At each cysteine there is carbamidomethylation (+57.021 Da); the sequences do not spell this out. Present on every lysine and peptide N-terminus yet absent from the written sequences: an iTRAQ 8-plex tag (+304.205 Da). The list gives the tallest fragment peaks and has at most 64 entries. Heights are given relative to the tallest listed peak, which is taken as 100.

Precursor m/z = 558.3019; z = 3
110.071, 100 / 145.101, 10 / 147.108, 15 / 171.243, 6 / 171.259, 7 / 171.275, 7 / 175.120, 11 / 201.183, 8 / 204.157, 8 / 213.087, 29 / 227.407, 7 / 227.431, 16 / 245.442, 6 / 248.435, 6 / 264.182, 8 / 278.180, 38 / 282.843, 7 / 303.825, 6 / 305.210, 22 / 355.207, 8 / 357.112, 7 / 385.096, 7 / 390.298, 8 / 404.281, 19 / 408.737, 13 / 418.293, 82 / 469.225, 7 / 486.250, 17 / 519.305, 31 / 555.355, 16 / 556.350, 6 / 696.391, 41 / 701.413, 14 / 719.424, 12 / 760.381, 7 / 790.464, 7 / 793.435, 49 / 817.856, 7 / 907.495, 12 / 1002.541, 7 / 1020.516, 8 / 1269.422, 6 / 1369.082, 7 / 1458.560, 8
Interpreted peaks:
immonium H: 110.07
b1: 418.29
y7-CH4SO: 793.44
b2++: 278.18
tag ion: 305.21
y8++: 486.25
b2: 555.36
b4++: 408.74
y1: 175.12
a1: 390.30
y6: 760.38
Top hit: IHFNPPLPM[+15.9949]MR, 0.60; else IHFNPPLPMM[+15.9949]R, 0.35
Same sequence; the site is what is uncertain.
Species: Capra hircus
Observed mass: 1671.884 Da

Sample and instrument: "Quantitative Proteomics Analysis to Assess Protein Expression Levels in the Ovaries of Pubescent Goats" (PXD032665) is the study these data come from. The sample is from Capra hircus. The sample: strain: Anhui white goat; material: ovary; itraq mix: prepubertal and pubertal ovaries. Proteins were subjected to digestion with trypsin. Tandem mass spectra were obtained on Q Exactive HF.